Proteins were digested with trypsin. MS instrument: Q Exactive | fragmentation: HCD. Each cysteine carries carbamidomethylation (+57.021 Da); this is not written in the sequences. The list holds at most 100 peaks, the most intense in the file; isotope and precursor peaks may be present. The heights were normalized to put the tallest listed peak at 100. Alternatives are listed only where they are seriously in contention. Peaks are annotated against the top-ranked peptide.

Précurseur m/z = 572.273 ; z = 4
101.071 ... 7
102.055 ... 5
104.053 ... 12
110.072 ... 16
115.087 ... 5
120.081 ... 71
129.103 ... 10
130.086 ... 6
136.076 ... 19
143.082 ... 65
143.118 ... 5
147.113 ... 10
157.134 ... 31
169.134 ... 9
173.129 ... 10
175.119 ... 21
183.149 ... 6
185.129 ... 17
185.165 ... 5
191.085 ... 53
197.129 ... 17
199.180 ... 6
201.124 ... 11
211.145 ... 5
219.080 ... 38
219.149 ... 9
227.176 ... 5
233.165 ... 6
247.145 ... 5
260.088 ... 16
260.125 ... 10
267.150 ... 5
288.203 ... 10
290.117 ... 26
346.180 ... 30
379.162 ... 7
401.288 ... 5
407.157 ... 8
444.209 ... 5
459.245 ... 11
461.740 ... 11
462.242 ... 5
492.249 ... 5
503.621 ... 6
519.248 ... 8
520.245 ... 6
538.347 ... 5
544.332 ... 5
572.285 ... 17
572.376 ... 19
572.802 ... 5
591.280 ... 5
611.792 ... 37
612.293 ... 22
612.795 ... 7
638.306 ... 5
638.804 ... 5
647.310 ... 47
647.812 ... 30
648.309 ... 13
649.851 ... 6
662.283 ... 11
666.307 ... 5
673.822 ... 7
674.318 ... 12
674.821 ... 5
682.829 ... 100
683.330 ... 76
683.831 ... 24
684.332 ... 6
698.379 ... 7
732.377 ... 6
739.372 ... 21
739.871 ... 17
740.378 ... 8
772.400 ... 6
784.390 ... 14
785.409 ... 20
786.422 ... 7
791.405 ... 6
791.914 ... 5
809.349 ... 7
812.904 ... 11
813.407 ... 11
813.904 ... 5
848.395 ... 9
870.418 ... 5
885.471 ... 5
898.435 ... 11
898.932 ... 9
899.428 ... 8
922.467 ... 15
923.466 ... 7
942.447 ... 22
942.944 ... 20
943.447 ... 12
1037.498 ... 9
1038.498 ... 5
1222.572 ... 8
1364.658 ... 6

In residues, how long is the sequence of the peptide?
It has 21 residues.

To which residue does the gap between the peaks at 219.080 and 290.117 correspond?
Here the gap is 71.037, a match for alanine (A) with its residue mass of 71.037.

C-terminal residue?
R, arginine.

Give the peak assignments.
101.071 [imm. Q], 104.053 [imm. M], 110.072 [imm. H], 115.087 [int AA-CO], 120.081 [imm. F], 143.082 [int AA], 157.134 [int AL-CO], 173.129 [int LS-CO], 175.119 [y1], 185.129 [int AL], 191.085 [a2], 199.180 [int IL-CO], 201.124 [int LS], 219.080 [b2], 227.176 [int IL], 260.088 [int SGD], 288.203 [y2], 290.117 [b3], 401.288 [y3], 407.157 [int SGDF], 461.740 [y7++], 462.242 [y7++ iso1], 519.248 [y8++], 538.347 [y4], 611.792 [y10++], 612.293 [y10++ iso1], 612.795 [y10++ iso2], 638.306 [y11-H2O++], 638.804 [y11-NH3++], 647.310 [y11++], 647.812 [y11++ iso1], 648.309 [y11++ iso2], 662.283 [b7], 673.822 [y12-H2O++], 674.318 [y12-NH3++], 674.821 [y12-NH3++ iso1], 682.829 [y12++], 683.330 [y12++ iso1], 683.831 [y12++ iso2], 684.332 [y12++ iso3], 698.379 [y5], 739.372 [y13++], 739.871 [y13++ iso1], 740.378 [y13++ iso2], 785.409 [y6], 809.349 [b8], 812.904 [y14++], 813.407 [y14++ iso1], 813.904 [y14++ iso2], 870.418 [y15++], 922.467 [y7], 923.466 [y7 iso1], 942.447 [y17++], 942.944 [y17++ iso1], 943.447 [y17++ iso2], 1037.498 [y8], 1038.498 [y8 iso1], 1222.572 [y10], 1364.658 [y12]

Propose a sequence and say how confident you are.
SMALSGDFIAAGQDHSCHILR - 0.99

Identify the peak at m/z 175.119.
The ion at m/z 175.119 is y1, corresponding to the last residue (R), charge 1+.

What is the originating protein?
Prolactin regulatory element binding (PREB, A0A8V0XWC7, Gallus gallus), residues 73 to 93.

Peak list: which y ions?
y1, y2, y3, y4, y5, y6, y7, y8, y10, y11, y12, y13, y14, y15 and y17.

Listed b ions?
b2, b3, b7 and b8.